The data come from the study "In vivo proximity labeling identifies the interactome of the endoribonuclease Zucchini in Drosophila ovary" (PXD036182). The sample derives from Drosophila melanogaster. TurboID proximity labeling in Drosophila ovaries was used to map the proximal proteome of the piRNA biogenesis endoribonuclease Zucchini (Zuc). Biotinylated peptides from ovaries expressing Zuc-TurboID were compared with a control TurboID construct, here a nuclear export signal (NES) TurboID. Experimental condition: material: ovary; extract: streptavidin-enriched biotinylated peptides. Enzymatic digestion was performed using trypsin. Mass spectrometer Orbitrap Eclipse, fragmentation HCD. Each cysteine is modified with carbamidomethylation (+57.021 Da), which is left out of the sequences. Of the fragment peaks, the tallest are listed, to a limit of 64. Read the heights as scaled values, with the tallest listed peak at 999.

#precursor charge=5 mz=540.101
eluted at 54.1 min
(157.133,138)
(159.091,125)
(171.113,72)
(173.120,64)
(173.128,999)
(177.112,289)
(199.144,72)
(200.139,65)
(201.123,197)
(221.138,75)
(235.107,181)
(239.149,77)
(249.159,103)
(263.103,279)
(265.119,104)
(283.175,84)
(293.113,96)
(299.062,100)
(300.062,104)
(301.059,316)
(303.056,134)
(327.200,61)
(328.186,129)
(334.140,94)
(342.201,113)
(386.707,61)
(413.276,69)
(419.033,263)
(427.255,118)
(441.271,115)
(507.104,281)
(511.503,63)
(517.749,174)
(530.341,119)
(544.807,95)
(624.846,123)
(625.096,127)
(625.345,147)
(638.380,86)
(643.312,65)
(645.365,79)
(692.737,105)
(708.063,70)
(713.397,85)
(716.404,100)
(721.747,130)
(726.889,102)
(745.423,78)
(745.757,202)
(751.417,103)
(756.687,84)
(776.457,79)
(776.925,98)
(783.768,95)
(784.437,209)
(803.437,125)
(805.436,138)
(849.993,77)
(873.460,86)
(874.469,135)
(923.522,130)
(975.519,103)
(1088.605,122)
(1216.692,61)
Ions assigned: y4 (530.341), y5 +D (645.365), y6 +A (716.404), y7 +S (803.437), y8 +A (874.469), y9 +T (975.519), y10 +L (1088.605), y10++ (544.807), y17+++ (638.380), y18+++ +Y (692.737), y19+++ +S (721.747), y20+++ +A (745.423), y21+++ +D (783.768), b2 +SI (201.123), a2 (173.128), int(FDA) (334.140), y20+++ isotope (745.757)
Ranking:
#1 SIFDASYSKLNRLILTASADKNLR [99%]
Mods: none; Molecular formula: C119H198N34O37; Monoisotopic mass: 2695.4657 Da; Intensity explained: 33%; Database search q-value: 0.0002; Residues whose order the peaks leave open: S1-I2, S8-I14, K21-R24